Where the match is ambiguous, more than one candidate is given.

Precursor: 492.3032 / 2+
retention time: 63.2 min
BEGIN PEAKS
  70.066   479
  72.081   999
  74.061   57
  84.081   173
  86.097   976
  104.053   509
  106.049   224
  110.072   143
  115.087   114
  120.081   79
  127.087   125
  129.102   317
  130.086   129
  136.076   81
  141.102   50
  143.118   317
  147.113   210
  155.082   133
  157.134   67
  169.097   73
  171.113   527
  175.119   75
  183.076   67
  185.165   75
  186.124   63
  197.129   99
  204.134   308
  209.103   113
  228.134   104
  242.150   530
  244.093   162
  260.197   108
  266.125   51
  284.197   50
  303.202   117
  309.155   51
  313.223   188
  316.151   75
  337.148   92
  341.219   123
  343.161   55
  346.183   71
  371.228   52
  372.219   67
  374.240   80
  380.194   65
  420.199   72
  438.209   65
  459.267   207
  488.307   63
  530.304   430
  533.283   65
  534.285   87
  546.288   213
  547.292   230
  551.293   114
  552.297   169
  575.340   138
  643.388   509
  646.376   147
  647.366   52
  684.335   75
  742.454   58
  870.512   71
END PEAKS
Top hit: LGAVLALNGR (confidence 0.99)
Modifications: none; Calculated mass: 982.5924 Da; Backbone bonds with an ion: 8 of 9; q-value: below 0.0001; From protein: Ketoreductase domain-containing protein (zgc:101858, A0A8C4EW18); Residues: 37-46; Species: Dicentrarchus labrax; Precursor neutral mass: 982.592 Da; Order not shown by the fragments: N8-G9
Ion assignments: y1 at 175.12, y3 at 346.18, y4 at 459.27, y5 at 530.30, y6 at 643.39, y7 at 742.45, y9 at 870.51, b2 at 171.11, b3 at 242.15, b4 at 341.22, a2 at 143.12, a4 at 313.22, internal LN at 228.13, internal AVL at 284.20, V immonium at 72.08, L/I immonium at 86.10

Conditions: The sample derives from Dicentrarchus labrax. Proteolysis was carried out with trypsin. Measurements were performed with Q Exactive as the instrument.